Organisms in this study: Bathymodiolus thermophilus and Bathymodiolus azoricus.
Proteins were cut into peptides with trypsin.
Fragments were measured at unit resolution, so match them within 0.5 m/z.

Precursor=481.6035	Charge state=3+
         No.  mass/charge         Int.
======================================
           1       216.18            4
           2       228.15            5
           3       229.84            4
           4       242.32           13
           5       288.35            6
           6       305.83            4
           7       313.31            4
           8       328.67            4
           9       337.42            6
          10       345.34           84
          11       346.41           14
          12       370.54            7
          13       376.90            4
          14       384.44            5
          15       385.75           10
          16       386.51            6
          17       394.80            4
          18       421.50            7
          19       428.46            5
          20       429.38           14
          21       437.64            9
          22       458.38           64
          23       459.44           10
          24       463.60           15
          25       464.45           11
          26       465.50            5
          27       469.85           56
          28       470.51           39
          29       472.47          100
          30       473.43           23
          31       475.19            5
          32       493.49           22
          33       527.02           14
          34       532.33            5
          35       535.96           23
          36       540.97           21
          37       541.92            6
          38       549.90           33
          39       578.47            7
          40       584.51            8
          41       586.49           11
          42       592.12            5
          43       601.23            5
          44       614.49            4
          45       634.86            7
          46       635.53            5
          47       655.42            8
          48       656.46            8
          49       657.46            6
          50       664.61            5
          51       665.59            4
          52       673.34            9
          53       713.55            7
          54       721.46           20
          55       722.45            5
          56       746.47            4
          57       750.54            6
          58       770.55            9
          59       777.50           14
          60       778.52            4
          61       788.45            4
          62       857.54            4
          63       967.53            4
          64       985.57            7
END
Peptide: LKNIDADSQLGIR, 0.99
Modified residues: none | Monoisotopic mass: 1441.7889 Da | Error: -0.2 ppm | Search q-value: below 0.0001 | Neutral mass: 1441.789 Da | Order taken from the database: L1-K2, N3-D5, I12-R13
Peak annotations:
b2 242.32
y2 288.35
y6²⁺ 337.42
y3 345.34
b7²⁺ or y7-H2O²⁺ 385.75
y7²⁺ 394.80
b8²⁺ 429.38
y4 458.38
y4 M+1 459.44
b9²⁺ 493.49
b10-H2O²⁺ 540.97
b10²⁺ 549.90
b11²⁺ 578.47
b5 584.51
y5 586.49
b7 770.55
y7 788.45
b8 857.54
b9 985.57